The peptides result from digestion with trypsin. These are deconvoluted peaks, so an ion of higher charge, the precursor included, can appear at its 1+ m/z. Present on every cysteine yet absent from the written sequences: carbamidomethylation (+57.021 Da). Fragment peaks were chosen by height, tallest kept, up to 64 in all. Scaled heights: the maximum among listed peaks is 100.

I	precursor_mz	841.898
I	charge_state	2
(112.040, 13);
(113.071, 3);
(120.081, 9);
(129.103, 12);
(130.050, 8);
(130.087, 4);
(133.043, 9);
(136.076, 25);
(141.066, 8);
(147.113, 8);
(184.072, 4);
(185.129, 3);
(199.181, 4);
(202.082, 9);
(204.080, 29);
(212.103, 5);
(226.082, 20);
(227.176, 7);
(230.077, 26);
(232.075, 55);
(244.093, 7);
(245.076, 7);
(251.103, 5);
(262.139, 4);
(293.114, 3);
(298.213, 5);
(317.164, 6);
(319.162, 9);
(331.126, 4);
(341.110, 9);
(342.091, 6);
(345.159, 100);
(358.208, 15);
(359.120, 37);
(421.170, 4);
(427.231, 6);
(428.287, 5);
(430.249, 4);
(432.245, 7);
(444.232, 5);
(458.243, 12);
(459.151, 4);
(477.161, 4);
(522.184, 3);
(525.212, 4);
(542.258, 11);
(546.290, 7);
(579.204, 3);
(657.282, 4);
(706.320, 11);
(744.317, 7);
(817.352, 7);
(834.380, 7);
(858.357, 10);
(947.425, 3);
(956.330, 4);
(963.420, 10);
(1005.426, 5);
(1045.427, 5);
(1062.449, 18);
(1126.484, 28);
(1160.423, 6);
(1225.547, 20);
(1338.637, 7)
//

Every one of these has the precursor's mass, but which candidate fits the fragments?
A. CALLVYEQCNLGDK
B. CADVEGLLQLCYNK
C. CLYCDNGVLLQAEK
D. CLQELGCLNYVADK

The answer is A.

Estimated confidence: very high, 99%
Peak assignments:
129.103	y_1-18
130.087	y_1-17
133.043	a_1
136.076	imm. Y
147.113	y_1
185.129	int. AL
199.181	int. LL-28
204.080	a_2
227.176	int. LL
232.075	b_2
262.139	y_2
293.114	int. YE
298.213	int. ALL
317.164	a_3
319.162	y_3
345.159	b_3
421.170	int. YEQ
430.249	a_4
432.245	y_4
458.243	b_4
546.290	y_5
706.320	y_6
817.352	y_7-17
834.380	y_7
963.420	y_8
1126.484	y_9
1225.547	y_10
1338.637	y_11